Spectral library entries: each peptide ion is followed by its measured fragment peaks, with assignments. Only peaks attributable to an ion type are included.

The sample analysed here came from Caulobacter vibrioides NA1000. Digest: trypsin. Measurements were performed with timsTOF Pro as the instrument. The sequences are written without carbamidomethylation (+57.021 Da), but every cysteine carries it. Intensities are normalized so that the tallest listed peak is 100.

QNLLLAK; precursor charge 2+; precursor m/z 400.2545
218.1504=13 "y2"
331.2352=65 "y3"
338.1826=99 "b3-18"
339.1668=32 "b3-17"
444.3194=56 "y4"
451.2683=100 "b4-18"
452.2524=24 "b4-17"
557.4012=71 "y5"
635.3888=20 "b6-18"
Confidence in the match: 0.99

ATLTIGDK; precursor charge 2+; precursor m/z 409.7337
245.1106=3 "y2-17"
262.1387=14 "y2"
298.1768=4 "internal TLT-18"
301.1481=3 "y3-18"
316.1833=2 "internal TLT"
319.1601=76 "y3"
369.2085=3 "b4-18"
432.2441=45 "y4"
515.2776=8 "y5-18"
533.2916=100 "y5"
646.3735=81 "y6"
729.4113=6 "y7-18"
747.4233=12 "y7"
Confidence in the match: 0.99

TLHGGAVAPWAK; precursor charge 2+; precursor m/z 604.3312
323.1448=3 "internal HGGA"
334.1878=3 "b3-18"
352.1994=10 "b3"
355.1766=4 "internal APW"
409.2135=5 "b4"
466.2427=3 "b5"
501.2809=23 "y4"
553.8135=3 "y11(2+)"
572.3192=11 "y5"
595.3332=8 "parent-18(2+)"
636.3514=14 "b7"
671.3902=5 "y6"
689.3762=2 "b8-18"
707.3790=33 "b8"
799.4495=27 "y8"
856.4683=37 "y9"
993.5268=100 "y10"
1061.5704=3 "b11"
1207.6584=96 "parent"
Confidence in the match: 0.99

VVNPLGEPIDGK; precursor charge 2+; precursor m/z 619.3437
301.1522=2 "y3-18"
311.1709=1 "internal VNP"
313.1867=11 "b3"
319.1603=7 "y3"
325.1862=7 "internal NPL"
326.1698=5 "internal PID"
397.2083=5 "internal PLGE"
410.2404=3 "b4"
432.2464=2 "y4"
511.2860=5 "y5-18"
529.2972=47 "y5"
607.3444=4 "internal PLGEPI"
640.3301=3 "y6-18"
658.3422=6 "y6"
697.3491=3 "y7-18"
709.3846=2 "b7"
715.3607=48 "y7"
810.4426=1 "y8-18"
828.4451=14 "y8"
907.4930=2 "y9-18"
925.4990=100 "y9"
1021.5206=4 "y10-18"
1022.5170=11 "y10-17"
1039.5422=49 "y10"
1138.6116=2 "y11"
Confidence in the match: 0.99

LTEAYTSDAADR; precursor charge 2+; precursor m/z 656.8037
302.1328=25 "internal TEA"
326.1706=21 "b3-18"
344.1814=8 "b3"
387.2237=3 "a4"
415.2165=5 "b4"
432.2184=8 "y4"
485.2178=3 "y9(2+)"
540.7408=3 "y10-18(2+)"
547.2481=20 "y5"
550.2889=4 "a5"
560.2738=8 "b5-18"
578.2836=6 "b5"
591.2592=5 "y11-18(2+)"
634.2762=37 "y6"
647.7977=10 "parent-18(2+)"
735.3251=100 "y7"
880.3823=6 "y8-18"
898.3848=54 "y8"
951.4247=4 "y9-18"
969.4207=39 "y9"
1080.4667=5 "y10-18"
1098.4620=26 "y10"
1199.5353=8 "y11"
1312.6028=7 "parent"
Confidence in the match: 0.99